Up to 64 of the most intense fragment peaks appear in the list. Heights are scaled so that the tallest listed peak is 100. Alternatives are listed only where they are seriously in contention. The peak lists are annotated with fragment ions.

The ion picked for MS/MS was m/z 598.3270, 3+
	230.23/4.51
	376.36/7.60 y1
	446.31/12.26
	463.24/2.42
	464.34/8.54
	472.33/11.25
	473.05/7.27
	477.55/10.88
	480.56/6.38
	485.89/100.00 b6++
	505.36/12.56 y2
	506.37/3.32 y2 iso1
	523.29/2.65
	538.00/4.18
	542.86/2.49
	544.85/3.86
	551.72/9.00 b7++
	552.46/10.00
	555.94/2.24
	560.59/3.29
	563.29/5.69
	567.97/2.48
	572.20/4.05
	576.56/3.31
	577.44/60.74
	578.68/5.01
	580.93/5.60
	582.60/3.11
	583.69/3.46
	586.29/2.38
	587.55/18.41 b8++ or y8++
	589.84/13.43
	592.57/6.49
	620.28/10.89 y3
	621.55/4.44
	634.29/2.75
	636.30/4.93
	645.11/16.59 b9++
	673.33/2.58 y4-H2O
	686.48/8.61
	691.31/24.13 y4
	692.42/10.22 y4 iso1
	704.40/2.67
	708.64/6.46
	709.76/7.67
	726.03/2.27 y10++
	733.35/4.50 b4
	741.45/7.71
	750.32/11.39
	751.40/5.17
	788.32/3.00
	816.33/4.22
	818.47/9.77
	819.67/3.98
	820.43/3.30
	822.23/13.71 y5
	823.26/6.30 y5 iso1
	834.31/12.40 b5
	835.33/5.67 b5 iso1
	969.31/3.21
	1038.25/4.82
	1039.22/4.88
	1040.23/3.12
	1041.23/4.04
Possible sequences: {"(+229.16)-LIYNTHMADEK(+229.16)": "99%"}
Elemental formula: C74[13C]8H131N17[15N]2O23S
Calculated monoisotopic mass: 1791.9595 Da
Mass error: -0.2 ppm
Intensity explained: 45%
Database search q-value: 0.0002
Precursor neutral mass: 1791.959 Da

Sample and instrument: Organism: Homo sapiens. Digestion protease: trypsin. Spectra from Orbitrap Fusion, fragmentation method CID. Fragment masses are of low resolution, good to about 0.5 m/z.